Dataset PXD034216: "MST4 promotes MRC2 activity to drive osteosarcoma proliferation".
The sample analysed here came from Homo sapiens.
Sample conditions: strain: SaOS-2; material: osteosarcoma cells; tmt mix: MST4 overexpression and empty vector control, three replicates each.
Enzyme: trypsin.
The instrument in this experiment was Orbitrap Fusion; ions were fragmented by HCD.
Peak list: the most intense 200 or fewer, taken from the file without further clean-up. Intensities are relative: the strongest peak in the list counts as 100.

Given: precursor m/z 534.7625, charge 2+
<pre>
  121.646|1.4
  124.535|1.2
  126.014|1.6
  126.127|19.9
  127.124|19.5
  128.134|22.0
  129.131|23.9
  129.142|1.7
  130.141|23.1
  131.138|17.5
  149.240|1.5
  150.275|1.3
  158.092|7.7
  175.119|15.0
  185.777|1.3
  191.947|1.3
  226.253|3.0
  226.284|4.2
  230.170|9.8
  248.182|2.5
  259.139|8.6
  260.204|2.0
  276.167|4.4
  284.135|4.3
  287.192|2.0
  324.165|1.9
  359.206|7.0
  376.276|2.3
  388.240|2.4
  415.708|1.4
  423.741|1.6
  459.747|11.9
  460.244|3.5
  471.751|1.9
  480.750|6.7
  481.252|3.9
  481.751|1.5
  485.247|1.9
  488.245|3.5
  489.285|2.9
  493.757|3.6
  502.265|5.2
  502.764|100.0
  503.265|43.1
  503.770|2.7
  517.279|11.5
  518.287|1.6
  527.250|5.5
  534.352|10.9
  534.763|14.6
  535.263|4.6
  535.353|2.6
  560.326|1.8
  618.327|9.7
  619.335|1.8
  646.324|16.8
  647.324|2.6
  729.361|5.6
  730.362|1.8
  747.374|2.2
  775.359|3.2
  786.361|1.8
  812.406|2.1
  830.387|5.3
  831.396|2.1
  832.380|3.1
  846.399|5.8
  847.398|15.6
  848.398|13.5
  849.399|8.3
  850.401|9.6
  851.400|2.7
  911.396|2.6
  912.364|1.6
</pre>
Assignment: (tmt)-GTEEM(ox)TR
Probability: 98%
Monoisotopic mass: 1067.5120 Da
Precursor error: -1.5 ppm
Bonds covered: 6 of 6
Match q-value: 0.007
Residues the ladder does not order: none
Ions assigned: {"126.127": "tag reporter", "127.124": "tag reporter", "128.134": "tag reporter", "129.131": "tag reporter", "129.142": "tag reporter", "130.141": "tag reporter", "131.138": "tag reporter", "158.092": "y1-NH3", "175.119": "y1", "230.170": "whole tag", "259.139": "y2-NH3", "276.167": "y2", "287.192": "b1", "359.206": "y3-CH4SO", "388.240": "b2", "488.245": "y4-CH4SO", "489.285": "a3", "502.764": "p-CH4SO 2+", "503.265": "p-CH4SO 2+ M+1", "503.770": "p-CH4SO 2+ M+2", "517.279": "b3", "518.287": "b3 M+1", "534.763": "p 2+", "535.263": "p 2+ M+1", "618.327": "a4", "619.335": "a4 M+1", "646.324": "b4", "647.324": "b4 M+1", "729.361": "b5-CH4SO", "730.362": "b5-CH4SO M+1"}